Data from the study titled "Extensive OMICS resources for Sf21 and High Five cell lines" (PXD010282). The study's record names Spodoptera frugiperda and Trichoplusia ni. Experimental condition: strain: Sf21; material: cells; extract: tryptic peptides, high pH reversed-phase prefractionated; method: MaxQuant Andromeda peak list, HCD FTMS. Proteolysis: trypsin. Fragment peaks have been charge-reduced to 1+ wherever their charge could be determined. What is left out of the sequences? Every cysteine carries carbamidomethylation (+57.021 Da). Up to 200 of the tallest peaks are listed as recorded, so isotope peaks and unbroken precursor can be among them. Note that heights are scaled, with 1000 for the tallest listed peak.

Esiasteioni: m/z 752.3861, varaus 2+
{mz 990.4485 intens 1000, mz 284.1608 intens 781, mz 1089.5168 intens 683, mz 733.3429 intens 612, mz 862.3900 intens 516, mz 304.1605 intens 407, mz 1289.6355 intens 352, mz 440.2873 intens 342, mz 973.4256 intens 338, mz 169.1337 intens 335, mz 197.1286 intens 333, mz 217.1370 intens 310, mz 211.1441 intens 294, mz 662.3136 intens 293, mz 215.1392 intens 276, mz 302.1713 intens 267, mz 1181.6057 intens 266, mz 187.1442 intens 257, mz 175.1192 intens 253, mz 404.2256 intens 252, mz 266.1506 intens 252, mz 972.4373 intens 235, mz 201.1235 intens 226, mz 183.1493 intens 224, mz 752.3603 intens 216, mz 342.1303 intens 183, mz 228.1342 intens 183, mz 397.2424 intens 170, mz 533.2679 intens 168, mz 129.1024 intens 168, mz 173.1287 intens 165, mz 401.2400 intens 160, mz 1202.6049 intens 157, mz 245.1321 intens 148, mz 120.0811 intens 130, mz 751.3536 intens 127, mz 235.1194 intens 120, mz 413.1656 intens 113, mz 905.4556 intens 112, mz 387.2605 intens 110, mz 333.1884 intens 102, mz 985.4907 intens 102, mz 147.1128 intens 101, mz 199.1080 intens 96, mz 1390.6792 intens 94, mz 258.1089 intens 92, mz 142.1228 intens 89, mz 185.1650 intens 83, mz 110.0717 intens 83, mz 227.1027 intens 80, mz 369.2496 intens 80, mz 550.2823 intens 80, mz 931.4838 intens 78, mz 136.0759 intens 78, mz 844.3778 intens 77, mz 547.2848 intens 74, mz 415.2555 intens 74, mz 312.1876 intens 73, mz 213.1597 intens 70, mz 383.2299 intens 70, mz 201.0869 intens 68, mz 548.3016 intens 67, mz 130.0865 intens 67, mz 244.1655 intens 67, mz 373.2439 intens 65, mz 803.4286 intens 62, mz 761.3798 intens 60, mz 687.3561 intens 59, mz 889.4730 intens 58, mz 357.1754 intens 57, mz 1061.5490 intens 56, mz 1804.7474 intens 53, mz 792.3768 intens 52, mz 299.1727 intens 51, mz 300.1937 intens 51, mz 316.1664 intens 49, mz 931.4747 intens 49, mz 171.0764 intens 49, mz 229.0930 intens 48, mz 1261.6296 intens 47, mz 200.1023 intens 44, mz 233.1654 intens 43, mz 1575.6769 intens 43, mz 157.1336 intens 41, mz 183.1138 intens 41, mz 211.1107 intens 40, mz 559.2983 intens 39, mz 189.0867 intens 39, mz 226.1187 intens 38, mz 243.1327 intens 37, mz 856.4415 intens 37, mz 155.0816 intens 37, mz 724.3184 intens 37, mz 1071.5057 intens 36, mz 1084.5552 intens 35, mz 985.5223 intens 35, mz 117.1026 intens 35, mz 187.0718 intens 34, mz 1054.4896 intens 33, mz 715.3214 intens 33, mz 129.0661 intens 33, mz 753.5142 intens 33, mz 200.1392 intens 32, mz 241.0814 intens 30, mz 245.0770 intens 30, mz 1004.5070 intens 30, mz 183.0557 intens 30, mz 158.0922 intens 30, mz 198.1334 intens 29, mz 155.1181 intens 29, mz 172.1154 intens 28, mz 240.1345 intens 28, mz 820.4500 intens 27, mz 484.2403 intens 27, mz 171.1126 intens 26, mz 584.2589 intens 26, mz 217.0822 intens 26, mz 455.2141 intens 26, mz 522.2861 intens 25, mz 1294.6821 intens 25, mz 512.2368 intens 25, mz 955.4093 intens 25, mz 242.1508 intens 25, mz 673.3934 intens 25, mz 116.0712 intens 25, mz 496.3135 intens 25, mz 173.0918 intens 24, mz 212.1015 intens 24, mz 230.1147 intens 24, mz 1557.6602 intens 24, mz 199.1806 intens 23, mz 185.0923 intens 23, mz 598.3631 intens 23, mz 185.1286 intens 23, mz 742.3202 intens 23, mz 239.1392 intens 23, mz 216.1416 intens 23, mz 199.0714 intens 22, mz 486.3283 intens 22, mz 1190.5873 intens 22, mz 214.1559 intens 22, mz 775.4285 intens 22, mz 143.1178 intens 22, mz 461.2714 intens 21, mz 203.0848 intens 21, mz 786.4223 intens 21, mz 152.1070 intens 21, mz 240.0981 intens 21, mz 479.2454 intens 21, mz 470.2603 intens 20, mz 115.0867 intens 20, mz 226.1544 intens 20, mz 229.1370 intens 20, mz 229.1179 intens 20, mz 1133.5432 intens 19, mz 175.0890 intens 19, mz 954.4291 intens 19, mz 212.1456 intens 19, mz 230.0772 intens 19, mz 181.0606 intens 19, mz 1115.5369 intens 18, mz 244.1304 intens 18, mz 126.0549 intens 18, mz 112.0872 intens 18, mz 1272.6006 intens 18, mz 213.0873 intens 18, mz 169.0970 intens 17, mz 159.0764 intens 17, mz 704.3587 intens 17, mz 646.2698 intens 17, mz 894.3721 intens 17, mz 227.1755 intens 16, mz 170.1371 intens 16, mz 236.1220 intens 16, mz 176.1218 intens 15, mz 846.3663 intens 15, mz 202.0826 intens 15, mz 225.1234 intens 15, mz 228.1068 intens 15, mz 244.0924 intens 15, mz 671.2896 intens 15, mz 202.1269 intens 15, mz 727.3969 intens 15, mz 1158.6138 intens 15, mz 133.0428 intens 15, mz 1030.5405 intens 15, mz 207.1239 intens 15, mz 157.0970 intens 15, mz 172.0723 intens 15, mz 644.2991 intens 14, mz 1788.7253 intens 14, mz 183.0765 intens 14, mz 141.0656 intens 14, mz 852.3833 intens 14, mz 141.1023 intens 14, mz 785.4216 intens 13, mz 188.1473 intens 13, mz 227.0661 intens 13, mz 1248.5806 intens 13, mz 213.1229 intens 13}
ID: ITSLVQEAEEAGTR
Estimated probability: 0.99
Modifications: none | Molecular formula: C62H106N18O25 | Precursor mass error: -0.0 ppm | Explained intensity: 53% | Backbone bonds with an ion: 12 of 13 | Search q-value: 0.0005 | Observed mass: 1502.758 Da
Peak labels:
* 990.45 = y9
* 284.16 = b3-H2O
* 1089.52 = y10
* 733.34 = y7
* 862.39 = y8
* 1289.64 = y12
* 973.43 = y9-NH3
* 197.13 = b2-H2O
* 662.31 = y6
* 215.14 = b2
* 302.17 = b3
* 187.14 = a2
* 175.12 = y1
* 404.23 = y4
* 972.44 = y9-H2O
* 201.12 = int SL
* 228.13 = int VQ
* 397.24 = b4-H2O
* 533.27 = y5
* 173.13 = int SL-CO
* 401.24 = int TSLV
* 1202.60 = y11
* 387.26 = a4
* 333.19 = y3
* 1390.68 = y13
* 258.11 = int QE
* 185.17 = int LV-CO
* 844.38 = y8-H2O
* 415.26 = b4
* 213.16 = int LV
* 201.09 = int EA
* 357.18 = int VQE
* 300.19 = int SLV
* 171.08 = int TS-H2O
* 183.11 = int SL-H2O
* 189.09 = int TS
* 1071.51 = y10-H2O
* 129.07 = int AG
* 200.14 = int VQ-CO
* 158.09 = y1-NH3
* 198.13 = b2-H2O iso1
* 496.31 = b5-H2O
* 173.09 = int EA-CO
* 212.10 = int AGT-H2O
* 230.11 = int AGT
* 216.14 = b2 iso1
* 240.10 = int QE-H2O
* 470.26 = int LVQE
* 229.14 = int VQ iso1
* 112.09 = imm R-NH3
* 1272.60 = y12-NH3
* 159.08 = int GT
* 176.12 = y1 iso1
* 202.13 = int SL iso1
* 644.30 = y6-H2O
* 183.08 = int EA-H2O
* 141.07 = int GT-H2O
* 188.15 = a2 iso1